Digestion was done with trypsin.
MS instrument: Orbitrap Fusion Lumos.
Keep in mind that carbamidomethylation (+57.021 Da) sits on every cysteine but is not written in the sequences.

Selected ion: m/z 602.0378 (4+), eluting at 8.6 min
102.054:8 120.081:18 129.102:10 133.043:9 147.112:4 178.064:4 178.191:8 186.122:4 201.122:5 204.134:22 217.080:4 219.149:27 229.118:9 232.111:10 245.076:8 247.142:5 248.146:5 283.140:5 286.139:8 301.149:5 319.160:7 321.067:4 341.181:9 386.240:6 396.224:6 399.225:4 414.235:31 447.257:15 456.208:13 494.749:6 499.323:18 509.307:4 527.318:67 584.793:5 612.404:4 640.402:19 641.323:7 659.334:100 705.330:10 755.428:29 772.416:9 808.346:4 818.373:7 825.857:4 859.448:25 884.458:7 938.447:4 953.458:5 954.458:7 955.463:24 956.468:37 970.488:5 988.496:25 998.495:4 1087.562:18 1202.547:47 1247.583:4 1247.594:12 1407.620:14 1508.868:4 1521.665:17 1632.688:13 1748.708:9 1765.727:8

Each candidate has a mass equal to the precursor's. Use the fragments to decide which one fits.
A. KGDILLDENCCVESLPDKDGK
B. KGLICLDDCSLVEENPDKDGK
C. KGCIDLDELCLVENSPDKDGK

Select A (KGDILLDENCCVESLPDKDGK). Matched b and y ions by option: 21 for A, 6 for B and 6 for C.

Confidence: near certain
Annotation: 102.05 = Imm-E, 129.10 = y1-18, 133.04 = Imm-C(cam), 147.11 = y1, 186.12 = b2, 201.12 = int(SL), 204.13 = y2, 217.08 = int(ES), 229.12 = int(DI), 245.08 = int(DE), 283.14 = b3-18, 286.14 = int(GDI), 301.15 = b3, 319.16 = y3, 321.07 = int(CC), 341.18 = int(PDK), 386.24 = a4, 396.22 = b4-18, 399.23 = int(GDIL), 414.24 = b4, 447.26 = y4, 456.21 = int(PDKD), 494.75 = y9^2, 499.32 = a5, 509.31 = b5-18, 527.32 = b5, 612.40 = a6, 640.40 = b6, 641.32 = y6-18, 659.33 = y6, 755.43 = b7, 772.42 = y7, 825.86 = y14^2, 859.45 = y8, 970.49 = y9-18, 988.50 = y9, 1087.56 = y10, 1247.59 = y11, 1407.62 = y12, 1521.67 = y13, 1632.69 = y14-18, 1748.71 = y15-17, 1765.73 = y15